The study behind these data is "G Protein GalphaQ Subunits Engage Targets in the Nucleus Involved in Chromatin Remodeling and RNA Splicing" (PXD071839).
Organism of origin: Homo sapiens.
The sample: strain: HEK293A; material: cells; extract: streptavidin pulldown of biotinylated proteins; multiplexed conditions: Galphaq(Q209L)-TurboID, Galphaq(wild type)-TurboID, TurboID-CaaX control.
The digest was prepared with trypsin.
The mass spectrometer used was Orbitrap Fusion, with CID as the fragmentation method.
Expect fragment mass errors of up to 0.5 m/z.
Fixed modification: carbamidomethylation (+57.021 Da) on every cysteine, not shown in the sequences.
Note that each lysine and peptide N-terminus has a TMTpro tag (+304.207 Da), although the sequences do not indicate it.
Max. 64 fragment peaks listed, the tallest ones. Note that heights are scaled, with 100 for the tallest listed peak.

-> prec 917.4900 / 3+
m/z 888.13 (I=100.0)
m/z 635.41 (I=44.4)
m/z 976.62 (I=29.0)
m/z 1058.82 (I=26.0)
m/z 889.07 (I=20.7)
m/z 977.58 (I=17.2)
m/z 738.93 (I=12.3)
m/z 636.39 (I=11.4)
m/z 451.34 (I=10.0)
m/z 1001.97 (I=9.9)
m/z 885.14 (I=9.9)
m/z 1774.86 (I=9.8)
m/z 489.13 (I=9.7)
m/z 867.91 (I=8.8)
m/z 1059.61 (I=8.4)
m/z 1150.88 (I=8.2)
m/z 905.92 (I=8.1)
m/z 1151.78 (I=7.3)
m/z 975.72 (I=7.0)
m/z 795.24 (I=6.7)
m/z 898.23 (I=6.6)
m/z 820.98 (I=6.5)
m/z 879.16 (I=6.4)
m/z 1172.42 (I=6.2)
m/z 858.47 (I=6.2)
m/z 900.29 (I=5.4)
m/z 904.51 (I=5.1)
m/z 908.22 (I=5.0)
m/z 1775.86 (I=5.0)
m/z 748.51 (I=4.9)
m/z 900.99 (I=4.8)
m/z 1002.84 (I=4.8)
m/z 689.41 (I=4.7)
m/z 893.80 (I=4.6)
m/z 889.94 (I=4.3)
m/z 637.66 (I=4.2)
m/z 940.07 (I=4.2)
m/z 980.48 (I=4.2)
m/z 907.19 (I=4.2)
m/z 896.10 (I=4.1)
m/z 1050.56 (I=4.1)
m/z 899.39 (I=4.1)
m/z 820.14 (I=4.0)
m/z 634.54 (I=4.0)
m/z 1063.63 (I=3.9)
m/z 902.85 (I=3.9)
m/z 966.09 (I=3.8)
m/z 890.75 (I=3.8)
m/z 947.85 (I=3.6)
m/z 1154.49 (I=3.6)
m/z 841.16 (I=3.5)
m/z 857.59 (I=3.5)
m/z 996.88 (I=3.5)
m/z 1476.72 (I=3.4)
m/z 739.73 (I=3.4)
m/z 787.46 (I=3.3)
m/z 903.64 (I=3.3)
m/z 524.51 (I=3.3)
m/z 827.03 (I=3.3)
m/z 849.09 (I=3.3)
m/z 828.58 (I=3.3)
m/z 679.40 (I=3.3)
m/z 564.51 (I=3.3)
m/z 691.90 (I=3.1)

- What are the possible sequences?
  VIDEQDEDEVLNAPMLPSK
Estimated probability: 0.99

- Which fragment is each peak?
  b_13++	888.13
y_3	635.41
y_6	976.62
b_16++	1058.82
y_6 13C	977.58
b_10++	738.93
y_3 13C	636.39
y_1	451.34
b_15++	1001.97
b_13	1774.86
y_6++	489.13
b_18++	1150.88
b_13 13C	1775.86
y_4	748.51
b_9++	689.41
b_10	1476.72
y_7++	524.51